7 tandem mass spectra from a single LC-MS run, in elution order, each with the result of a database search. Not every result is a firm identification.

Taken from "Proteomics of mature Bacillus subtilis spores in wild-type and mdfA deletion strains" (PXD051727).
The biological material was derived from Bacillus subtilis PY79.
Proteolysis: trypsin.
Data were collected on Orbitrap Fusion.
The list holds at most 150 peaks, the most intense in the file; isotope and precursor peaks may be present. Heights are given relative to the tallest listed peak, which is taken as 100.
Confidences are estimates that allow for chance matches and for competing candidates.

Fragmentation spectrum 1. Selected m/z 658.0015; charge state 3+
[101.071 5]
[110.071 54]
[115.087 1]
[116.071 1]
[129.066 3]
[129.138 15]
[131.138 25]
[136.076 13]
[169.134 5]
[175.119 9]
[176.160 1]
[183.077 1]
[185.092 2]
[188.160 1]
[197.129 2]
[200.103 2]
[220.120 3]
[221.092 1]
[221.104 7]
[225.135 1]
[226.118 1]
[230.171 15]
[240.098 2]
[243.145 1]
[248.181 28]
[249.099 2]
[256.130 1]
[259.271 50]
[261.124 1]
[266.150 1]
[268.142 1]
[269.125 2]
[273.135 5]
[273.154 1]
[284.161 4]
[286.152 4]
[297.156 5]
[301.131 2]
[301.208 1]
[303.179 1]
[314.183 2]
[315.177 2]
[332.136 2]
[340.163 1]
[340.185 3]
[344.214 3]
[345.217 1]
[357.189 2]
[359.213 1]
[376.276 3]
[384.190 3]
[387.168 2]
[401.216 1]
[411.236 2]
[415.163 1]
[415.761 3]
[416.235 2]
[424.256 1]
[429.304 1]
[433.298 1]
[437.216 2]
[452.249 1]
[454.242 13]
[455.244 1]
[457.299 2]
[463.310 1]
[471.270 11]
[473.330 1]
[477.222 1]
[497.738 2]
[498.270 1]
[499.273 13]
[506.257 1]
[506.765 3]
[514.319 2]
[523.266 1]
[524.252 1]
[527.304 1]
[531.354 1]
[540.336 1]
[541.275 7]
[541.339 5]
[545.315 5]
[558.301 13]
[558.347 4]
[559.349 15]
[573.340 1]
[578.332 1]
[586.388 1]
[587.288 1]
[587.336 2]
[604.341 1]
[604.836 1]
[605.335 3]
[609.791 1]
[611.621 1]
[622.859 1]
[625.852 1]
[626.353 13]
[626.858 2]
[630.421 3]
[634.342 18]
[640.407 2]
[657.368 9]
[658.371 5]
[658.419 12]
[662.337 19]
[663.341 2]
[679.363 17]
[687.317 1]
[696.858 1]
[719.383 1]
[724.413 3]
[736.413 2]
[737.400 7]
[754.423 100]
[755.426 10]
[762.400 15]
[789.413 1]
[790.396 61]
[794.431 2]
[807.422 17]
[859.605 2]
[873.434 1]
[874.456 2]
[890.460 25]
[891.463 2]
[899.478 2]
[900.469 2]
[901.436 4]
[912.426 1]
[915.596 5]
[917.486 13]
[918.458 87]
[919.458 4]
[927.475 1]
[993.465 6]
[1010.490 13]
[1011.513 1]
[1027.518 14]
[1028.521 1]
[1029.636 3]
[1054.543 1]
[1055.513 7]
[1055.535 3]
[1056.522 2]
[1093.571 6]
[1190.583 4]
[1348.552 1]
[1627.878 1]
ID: no reliable match

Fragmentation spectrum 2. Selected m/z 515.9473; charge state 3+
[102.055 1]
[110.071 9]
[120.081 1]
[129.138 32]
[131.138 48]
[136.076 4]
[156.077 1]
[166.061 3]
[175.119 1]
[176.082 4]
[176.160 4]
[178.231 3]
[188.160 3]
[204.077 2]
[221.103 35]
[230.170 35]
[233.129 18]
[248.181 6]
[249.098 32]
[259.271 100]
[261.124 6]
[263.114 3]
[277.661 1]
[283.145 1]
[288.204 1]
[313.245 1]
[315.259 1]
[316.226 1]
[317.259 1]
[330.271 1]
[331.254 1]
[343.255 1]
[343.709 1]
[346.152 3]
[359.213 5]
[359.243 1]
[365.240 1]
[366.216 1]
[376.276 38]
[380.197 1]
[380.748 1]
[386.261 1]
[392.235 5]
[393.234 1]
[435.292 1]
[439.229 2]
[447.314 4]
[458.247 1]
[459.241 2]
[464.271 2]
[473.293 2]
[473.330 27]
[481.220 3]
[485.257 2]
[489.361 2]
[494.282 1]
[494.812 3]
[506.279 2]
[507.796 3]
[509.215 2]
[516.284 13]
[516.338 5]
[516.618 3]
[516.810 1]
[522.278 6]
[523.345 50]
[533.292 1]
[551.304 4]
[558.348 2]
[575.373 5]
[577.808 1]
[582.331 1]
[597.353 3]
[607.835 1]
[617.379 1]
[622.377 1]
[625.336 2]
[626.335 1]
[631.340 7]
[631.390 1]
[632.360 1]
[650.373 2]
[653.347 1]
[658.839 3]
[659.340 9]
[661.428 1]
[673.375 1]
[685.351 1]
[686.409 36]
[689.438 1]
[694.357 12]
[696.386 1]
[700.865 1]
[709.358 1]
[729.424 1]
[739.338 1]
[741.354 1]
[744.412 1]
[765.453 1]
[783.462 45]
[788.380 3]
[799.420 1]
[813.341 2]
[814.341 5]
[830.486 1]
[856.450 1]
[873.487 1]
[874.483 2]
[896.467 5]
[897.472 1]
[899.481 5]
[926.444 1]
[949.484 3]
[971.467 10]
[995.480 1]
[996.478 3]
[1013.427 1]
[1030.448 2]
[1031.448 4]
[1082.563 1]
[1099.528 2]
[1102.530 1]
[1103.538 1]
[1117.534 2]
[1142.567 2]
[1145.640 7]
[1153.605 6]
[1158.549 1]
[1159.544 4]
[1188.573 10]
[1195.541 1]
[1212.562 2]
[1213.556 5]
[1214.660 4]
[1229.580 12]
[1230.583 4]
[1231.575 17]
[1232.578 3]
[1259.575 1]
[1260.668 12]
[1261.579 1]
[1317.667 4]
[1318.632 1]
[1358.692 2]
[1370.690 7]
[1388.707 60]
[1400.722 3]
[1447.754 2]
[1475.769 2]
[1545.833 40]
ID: [TMT6plex]-YASVPSDQAK[TMT6plex] and a sodium ion in place of a proton (+21.982 Da), position not fixed by the fragments
Probability correct: 40%
Other candidates: none in contention
What each peak is: [(129.14, "reporter ion"), (131.14, "reporter ion"), (136.08, "imm(Y)"), (230.17, "whole tag"), (365.24, "a1"), (376.28, "y1"), (447.31, "y2"), (464.27, "b2"), (533.29, "b3-H2O"), (551.30, "b3"), (558.35, "y3-NH3"), (575.37, "y3"), (622.38, "a4"), (632.36, "b4-H2O"), (650.37, "b4"), (799.42, "y5"), (896.47, "y6"), (897.47, "y6 iso1"), (971.47, "b7"), (1082.56, "y8"), (1099.53, "b8"), (1153.61, "y9"), (1545.83, "prec")]

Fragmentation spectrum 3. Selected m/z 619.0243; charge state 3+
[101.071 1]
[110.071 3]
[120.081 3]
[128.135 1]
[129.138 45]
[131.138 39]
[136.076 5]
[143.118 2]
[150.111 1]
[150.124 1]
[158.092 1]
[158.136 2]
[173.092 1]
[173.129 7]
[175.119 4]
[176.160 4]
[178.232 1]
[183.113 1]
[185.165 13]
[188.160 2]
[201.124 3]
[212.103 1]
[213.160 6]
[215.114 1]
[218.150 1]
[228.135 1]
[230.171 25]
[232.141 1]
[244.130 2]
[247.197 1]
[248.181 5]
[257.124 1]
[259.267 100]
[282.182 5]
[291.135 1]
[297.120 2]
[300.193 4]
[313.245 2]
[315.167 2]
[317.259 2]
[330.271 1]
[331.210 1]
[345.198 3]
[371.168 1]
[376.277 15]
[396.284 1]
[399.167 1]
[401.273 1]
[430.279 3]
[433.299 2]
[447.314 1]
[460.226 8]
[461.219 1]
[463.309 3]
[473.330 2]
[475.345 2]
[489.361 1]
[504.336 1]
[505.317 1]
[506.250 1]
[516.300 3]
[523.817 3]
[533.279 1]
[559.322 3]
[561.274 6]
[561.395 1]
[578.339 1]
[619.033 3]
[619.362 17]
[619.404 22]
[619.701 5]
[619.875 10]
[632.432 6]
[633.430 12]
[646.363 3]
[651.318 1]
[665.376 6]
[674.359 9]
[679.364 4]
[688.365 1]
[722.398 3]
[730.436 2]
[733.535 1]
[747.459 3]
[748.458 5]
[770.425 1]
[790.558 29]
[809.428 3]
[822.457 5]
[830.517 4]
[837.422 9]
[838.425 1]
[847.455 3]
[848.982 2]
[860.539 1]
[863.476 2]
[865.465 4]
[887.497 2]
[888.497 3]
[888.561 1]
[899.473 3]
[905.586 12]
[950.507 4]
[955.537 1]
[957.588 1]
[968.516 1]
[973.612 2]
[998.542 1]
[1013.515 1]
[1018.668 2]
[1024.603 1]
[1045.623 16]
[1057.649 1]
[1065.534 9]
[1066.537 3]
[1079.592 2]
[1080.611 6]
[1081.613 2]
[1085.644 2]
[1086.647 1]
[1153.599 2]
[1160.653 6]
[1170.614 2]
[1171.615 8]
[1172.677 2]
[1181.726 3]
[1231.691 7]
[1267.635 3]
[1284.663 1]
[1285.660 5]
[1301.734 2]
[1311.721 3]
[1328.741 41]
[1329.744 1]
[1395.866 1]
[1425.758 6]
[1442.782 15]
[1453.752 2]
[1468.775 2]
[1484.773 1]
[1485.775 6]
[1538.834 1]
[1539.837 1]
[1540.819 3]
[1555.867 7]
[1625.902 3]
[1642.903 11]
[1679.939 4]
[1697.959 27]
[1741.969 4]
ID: IVSINPADK[TMT6plex]EEVVGR
Probability correct: 99%
Other candidates: none in contention
What each peak is: [(128.14, "reporter ion"), (129.14, "reporter ion"), (131.14, "reporter ion"), (158.09, "y1-NH3"), (175.12, "y1"), (185.17, "a2"), (213.16, "b2"), (215.11, "y2-NH3"), (230.17, "whole tag"), (232.14, "y2"), (282.18, "b3-H2O"), (300.19, "b3"), (315.17, "internal SIN"), (331.21, "y3"), (430.28, "y4"), (559.32, "y5"), (688.37, "y6"), (770.43, "internal PADK[TMT6plex]E"), (899.47, "internal PADK[TMT6plex]EE"), (1045.62, "y7"), (1160.65, "y8"), (1231.69, "y9"), (1311.72, "y10-NH3"), (1328.74, "y10"), (1329.74, "y10 iso1"), (1442.78, "y11"), (1538.83, "y12-NH3"), (1539.84, "y12-NH3 iso1"), (1555.87, "y12"), (1642.90, "y13"), (1741.97, "y14")]

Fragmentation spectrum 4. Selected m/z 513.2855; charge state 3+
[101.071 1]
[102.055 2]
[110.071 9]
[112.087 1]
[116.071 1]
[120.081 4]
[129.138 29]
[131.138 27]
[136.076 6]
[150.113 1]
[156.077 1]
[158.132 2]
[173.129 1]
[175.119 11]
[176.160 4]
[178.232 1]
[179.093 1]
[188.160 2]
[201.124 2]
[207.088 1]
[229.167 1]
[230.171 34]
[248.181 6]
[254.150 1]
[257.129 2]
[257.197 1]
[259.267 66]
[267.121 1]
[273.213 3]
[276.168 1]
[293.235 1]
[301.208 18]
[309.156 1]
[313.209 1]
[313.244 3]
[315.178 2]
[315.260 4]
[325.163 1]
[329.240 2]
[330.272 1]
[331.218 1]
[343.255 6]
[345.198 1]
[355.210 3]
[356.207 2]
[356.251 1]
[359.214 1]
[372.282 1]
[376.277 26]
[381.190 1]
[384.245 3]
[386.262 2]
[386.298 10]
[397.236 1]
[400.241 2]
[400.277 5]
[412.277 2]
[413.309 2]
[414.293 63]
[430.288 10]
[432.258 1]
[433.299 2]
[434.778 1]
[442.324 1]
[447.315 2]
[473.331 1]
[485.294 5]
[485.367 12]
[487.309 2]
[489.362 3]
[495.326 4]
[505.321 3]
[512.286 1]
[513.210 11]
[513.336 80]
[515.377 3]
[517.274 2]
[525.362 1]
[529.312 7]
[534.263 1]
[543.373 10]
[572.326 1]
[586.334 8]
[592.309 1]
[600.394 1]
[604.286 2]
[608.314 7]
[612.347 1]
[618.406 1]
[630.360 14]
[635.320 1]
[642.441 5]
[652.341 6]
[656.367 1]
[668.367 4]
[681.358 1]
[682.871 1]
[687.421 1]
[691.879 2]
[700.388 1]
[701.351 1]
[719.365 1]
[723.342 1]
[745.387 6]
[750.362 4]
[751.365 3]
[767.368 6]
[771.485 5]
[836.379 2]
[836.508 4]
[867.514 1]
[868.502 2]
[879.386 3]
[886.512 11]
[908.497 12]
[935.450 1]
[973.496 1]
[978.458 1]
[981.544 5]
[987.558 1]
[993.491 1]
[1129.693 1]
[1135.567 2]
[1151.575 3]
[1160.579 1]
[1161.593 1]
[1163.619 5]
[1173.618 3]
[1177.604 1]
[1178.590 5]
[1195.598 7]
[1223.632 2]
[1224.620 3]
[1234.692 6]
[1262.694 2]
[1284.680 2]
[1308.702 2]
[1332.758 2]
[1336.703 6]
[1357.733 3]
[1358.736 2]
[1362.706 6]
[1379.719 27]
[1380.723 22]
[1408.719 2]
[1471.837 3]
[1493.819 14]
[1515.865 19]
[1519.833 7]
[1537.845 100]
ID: [TMT6plex]-ISIVEDTPGVTR + a sodium ion in place of a proton (+21.982 Da) (site open)
Probability correct: 90%
Other candidates: none in contention
What each peak is: [(102.06, "imm(E)"), (112.09, "imm(R-NH3)"), (129.14, "reporter ion"), (131.14, "reporter ion"), (175.12, "y1"), (230.17, "whole tag"), (276.17, "y2"), (315.26, "a1"), (343.26, "b1"), (412.28, "b2-H2O"), (430.29, "b2"), (432.26, "y4"), (515.38, "a3"), (525.36, "b3-H2O"), (529.31, "y5"), (543.37, "b3"), (612.35, "y6-H2O"), (630.36, "y6"), (642.44, "b4"), (767.37, "y7"), (771.49, "b5"), (879.39, "y8-NH3"), (908.50, "b6"), (978.46, "y9-NH3"), (1163.62, "b9"), (1195.60, "y11"), (1234.69, "a10"), (1262.69, "b10"), (1537.85, "prec")]

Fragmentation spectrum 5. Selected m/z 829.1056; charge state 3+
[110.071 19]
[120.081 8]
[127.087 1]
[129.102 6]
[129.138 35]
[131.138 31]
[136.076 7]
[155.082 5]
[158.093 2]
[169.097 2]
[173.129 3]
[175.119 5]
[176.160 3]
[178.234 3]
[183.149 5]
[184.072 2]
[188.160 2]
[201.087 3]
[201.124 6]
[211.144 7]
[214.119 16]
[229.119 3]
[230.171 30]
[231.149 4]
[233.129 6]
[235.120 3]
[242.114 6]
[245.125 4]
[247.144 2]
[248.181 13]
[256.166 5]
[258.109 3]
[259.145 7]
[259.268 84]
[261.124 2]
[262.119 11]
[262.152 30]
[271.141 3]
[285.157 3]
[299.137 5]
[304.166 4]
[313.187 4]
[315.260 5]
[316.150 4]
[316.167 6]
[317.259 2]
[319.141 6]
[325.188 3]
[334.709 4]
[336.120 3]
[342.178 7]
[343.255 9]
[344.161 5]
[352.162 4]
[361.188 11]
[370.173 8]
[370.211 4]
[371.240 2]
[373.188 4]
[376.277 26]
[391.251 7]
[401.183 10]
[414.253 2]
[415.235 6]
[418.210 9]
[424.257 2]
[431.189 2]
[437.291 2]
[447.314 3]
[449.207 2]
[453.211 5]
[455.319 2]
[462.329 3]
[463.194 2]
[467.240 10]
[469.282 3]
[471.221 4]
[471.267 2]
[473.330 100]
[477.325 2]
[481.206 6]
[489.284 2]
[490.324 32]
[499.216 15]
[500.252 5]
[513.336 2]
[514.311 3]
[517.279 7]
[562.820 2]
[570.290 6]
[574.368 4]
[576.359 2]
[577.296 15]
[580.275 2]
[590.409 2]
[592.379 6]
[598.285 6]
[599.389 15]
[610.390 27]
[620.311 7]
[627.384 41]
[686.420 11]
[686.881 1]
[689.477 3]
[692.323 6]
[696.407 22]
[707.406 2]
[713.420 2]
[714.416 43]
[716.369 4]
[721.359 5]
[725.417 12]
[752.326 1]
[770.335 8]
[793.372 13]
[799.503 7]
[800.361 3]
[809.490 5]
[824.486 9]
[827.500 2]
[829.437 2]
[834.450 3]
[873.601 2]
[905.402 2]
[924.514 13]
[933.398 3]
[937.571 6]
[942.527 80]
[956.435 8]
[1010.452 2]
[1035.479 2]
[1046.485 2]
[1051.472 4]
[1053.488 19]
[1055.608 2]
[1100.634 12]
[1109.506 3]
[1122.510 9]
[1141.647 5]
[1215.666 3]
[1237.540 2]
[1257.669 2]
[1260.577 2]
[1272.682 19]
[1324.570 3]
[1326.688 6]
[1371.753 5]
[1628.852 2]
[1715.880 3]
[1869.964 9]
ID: GVVNFVPGSGAEVGDYLVDHPK[TMT6plex]
Probability correct: 99%
Other candidates: none in contention
What each peak is: [(110.07, "imm(H)"), (120.08, "imm(F)"), (129.14, "reporter ion"), (131.14, "reporter ion"), (136.08, "imm(Y)"), (230.17, "whole tag"), (242.11, "internal PGS"), (256.17, "b3"), (258.11, "internal GAE"), (299.14, "internal PGSG"), (313.19, "internal VVN"), (336.12, "internal GDY"), (352.16, "internal VDH"), (361.19, "internal VNF"), (370.17, "internal PGSGA"), (370.21, "b4"), (376.28, "y1"), (449.21, "internal GDYL"), (455.32, "y2-H2O"), (473.33, "y2"), (489.28, "a5"), (499.22, "internal PGSGAE"), (500.25, "b5-NH3"), (517.28, "b5"), (592.38, "y3-H2O"), (610.39, "y3"), (707.41, "y4-H2O"), (725.42, "y4"), (824.49, "y5"), (937.57, "y6"), (1100.63, "y7"), (1215.67, "y8"), (1272.68, "y9"), (1371.75, "y10"), (1628.85, "y13"), (1715.88, "y14"), (1869.96, "y16")]

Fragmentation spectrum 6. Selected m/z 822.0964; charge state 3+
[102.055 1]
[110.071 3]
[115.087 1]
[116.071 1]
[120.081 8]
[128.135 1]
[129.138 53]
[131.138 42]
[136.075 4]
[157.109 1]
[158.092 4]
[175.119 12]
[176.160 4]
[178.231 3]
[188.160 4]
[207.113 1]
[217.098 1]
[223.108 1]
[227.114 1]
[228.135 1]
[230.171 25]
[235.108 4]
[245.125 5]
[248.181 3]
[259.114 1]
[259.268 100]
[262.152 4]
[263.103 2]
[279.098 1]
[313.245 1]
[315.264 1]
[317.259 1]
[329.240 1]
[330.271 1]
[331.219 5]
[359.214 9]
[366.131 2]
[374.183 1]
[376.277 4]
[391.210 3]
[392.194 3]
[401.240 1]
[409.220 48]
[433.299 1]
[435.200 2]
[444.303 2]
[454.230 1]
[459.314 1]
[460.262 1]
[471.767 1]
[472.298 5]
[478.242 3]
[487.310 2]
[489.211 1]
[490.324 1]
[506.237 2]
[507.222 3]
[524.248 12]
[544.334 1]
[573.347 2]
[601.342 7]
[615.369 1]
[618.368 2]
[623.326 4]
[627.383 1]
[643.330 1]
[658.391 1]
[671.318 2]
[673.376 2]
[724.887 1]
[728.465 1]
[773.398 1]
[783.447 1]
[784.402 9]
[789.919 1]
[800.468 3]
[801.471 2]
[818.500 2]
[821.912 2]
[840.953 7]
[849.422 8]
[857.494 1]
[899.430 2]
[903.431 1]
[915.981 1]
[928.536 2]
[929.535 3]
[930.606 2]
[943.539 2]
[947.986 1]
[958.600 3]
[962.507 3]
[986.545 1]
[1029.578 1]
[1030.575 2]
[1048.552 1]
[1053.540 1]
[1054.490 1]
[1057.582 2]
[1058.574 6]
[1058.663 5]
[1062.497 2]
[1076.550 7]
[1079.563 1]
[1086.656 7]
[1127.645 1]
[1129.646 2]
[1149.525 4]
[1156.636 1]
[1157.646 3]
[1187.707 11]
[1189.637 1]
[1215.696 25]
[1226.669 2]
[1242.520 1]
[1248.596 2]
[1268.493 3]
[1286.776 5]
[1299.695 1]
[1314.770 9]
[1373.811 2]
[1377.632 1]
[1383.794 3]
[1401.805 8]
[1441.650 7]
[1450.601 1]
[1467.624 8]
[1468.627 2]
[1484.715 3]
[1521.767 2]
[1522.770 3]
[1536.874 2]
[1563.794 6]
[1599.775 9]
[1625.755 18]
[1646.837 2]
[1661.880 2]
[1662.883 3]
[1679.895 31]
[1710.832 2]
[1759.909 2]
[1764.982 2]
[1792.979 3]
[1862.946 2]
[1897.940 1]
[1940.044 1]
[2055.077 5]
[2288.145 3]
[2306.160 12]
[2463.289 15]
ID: [TMT6plex]-ELEK[TMT6plex]QEVSYDLFN[Deamidated]FSR picked at isotope +1
Probability correct: 90%
Other candidates: none in contention
What each peak is: [(102.06, "imm(E)"), (120.08, "imm(F)"), (128.14, "reporter ion"), (129.14, "reporter ion"), (131.14, "reporter ion"), (136.08, "imm(Y)"), (157.11, "y1-H2O"), (158.09, "y1-NH3"), (175.12, "y1"), (207.11, "internal FS-CO"), (217.10, "internal FS-H2O"), (230.17, "whole tag"), (235.11, "internal FS"), (245.13, "y2-NH3"), (262.15, "y2"), (263.10, "internal FN[Deamidated]"), (279.10, "internal YD"), (331.22, "a1"), (359.21, "b1"), (366.13, "internal SYD"), (391.21, "y3-H2O"), (392.19, "y3-NH3"), (409.22, "y3"), (444.30, "a2"), (459.31, "internal EK[TMT6plex]-CO"), (472.30, "b2"), (487.31, "internal EK[TMT6plex]"), (506.24, "y4-H2O"), (507.22, "y4-NH3"), (524.25, "y4"), (573.35, "a3"), (601.34, "b3"), (615.37, "internal EK[TMT6plex]Q"), (671.32, "y5"), (784.40, "y6"), (899.43, "y7"), (930.61, "a4"), (958.60, "b4"), (1058.66, "a5"), (1062.50, "y8"), (1086.66, "b5"), (1149.53, "y9"), (1187.71, "a6"), (1215.70, "b6"), (1248.60, "y10"), (1286.78, "a7"), (1314.77, "b7"), (1373.81, "a8"), (1377.63, "y11"), (1383.79, "b8-H2O"), (1401.81, "b8"), (1661.88, "b10-H2O"), (1662.88, "b10-H2O iso1"), (1679.90, "b10"), (1764.98, "a11"), (1792.98, "b11"), (1862.95, "y13"), (1940.04, "b12"), (2055.08, "b13"), (2463.29, "prec")]

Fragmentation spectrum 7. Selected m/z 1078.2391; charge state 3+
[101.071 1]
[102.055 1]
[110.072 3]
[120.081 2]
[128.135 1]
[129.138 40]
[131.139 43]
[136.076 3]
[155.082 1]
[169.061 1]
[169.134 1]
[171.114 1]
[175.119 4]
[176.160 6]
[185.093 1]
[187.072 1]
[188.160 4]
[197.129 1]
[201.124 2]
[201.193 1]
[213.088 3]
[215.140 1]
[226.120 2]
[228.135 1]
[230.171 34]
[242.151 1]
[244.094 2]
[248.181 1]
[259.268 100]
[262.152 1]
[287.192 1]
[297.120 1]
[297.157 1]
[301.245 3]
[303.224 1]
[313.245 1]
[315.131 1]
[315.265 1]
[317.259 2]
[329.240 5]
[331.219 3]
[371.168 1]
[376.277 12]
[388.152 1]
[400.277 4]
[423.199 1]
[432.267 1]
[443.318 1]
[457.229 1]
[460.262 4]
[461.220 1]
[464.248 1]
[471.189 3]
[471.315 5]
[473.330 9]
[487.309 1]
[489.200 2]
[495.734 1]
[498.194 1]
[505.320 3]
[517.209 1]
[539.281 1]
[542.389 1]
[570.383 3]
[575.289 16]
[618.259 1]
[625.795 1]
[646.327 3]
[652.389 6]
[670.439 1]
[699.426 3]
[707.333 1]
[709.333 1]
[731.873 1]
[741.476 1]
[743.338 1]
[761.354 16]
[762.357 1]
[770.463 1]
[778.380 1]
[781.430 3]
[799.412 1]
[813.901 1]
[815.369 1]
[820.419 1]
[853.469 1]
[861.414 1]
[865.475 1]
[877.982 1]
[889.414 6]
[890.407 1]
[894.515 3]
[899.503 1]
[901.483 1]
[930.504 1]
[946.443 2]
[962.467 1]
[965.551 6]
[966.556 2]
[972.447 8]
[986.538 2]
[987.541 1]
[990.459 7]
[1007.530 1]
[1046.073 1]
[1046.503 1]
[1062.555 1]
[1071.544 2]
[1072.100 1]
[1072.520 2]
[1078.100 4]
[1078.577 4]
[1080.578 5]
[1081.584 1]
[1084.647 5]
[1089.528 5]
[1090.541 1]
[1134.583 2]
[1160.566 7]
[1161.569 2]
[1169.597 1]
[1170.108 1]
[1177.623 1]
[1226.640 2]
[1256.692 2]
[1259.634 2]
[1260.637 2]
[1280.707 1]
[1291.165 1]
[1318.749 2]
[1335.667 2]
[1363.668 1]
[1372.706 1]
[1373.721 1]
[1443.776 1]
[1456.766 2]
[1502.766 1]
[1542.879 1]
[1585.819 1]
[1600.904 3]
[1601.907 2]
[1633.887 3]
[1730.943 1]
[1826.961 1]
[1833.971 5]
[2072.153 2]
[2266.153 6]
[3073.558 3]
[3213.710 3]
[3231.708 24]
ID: [TMT6plex]-TEDADQTVAVLEEYK[TMT6plex]DALEFEK[TMT6plex] picked at isotope +2
Probability correct: 99%
Other candidates: none in contention
What each peak is: [(101.07, "imm(Q)"), (102.06, "imm(E)"), (120.08, "imm(F)"), (128.14, "reporter ion"), (129.14, "reporter ion"), (131.14, "reporter ion"), (136.08, "imm(Y)"), (230.17, "whole tag"), (303.22, "a1"), (315.13, "internal ADQ"), (331.22, "b1"), (376.28, "y1"), (432.27, "a2"), (460.26, "b2"), (487.31, "y2-H2O"), (505.32, "y2"), (575.29, "b3"), (646.33, "b4"), (652.39, "y3"), (743.34, "b5-H2O"), (761.35, "b5"), (762.36, "b5 iso1"), (781.43, "y4"), (861.41, "a6"), (865.48, "y10++"), (889.41, "b6"), (894.52, "y5"), (962.47, "a7"), (965.55, "y6"), (966.56, "y6 iso1"), (972.45, "b7-H2O"), (986.54, "y12++"), (990.46, "b7"), (1080.58, "y7"), (1081.58, "y7 iso1"), (1089.53, "b8"), (1090.54, "b8 iso1"), (1160.57, "b9"), (1161.57, "b9 iso1"), (1259.63, "b10"), (1260.64, "b10 iso1"), (1372.71, "b11"), (1373.72, "b11 iso1"), (1600.90, "y9"), (1601.91, "y9 iso1"), (2266.15, "b16")]